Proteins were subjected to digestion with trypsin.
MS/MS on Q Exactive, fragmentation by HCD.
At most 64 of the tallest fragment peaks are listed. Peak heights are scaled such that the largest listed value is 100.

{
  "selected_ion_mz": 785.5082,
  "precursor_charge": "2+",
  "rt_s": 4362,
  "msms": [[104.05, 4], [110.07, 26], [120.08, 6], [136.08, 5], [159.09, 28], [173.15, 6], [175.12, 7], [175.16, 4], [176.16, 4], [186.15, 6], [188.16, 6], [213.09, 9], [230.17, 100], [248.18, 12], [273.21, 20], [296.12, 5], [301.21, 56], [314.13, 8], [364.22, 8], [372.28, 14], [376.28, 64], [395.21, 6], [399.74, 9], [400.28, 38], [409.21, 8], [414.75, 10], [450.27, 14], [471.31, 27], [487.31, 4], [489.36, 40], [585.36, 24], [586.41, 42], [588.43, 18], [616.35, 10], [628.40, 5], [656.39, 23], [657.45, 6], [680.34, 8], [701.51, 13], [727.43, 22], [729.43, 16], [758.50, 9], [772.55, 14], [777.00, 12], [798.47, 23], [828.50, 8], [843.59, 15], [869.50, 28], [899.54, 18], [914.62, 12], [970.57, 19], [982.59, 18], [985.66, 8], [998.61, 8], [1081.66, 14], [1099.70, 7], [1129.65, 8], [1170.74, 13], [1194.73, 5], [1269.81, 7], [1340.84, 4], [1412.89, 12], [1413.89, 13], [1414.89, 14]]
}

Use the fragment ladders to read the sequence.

Neutral mass 1569.002 Da (precursor m/z 785.5082, 2+).

y series, reading in from the C-terminus, initial value water plus a proton (19.018):
y1 376.28: +357.26 = K(+229.16)
y2 489.36: +113.08 = L/I
y3 588.43: +99.07 = V
y4 701.51: +113.08 = L/I
y5 772.55: +71.04 = A
y6 843.59: +71.04 = A
y7 914.62: +71.03 = A
y8 985.66: +71.04 = A
y9 1099.70: +114.04 = N
y10 1170.74: +71.04 = A
y11 1269.81: +99.07 = V
Subtract the last y ion from the whole peptide (MH+): 300.20 = A with the terminal +229.16

b series, N-terminal residue first, counted from a proton (1.007):
b1 301.21: +300.20 = A with the terminal +229.16
b2 400.28: +99.07 = V
b3 471.31: +71.03 = A
b4 585.36: +114.05 = N
b5 656.39: +71.03 = A
b6 727.43: +71.04 = A
b7 798.47: +71.04 = A
b8 869.50: +71.03 = A
b9 982.59: +113.09 = L/I
b10 1081.66: +99.07 = V
b11 1194.73: +113.07 = L/I
Gap from the last b ion to MH+ - H2O: 357.27 = K(+229.16)

The spectrum matches [+229.1629]-AVANAAAALVLK[+229.1629], whose calculated mass is 1569.002 Da. These steps cannot tell L from I.

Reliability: secure
Peaks accounted for: whole tag = 230.17, a1 = 273.21, b1 = 301.21, a2 = 372.28, y1 = 376.28, b2 = 400.28, b3 = 471.31, y2 = 489.36, b4 = 585.36, y3 = 588.43, a5 = 628.40, b5 = 656.39, y4 = 701.51, b6 = 727.43, y5 = 772.55, precursor-NH3 2+ = 777.00, b7 = 798.47, y6 = 843.59, b8 = 869.50, y7 = 914.62, b9 = 982.59, y8 = 985.66, b10 = 1081.66, y9 = 1099.70, y10 = 1170.74, b11 = 1194.73, y11 = 1269.81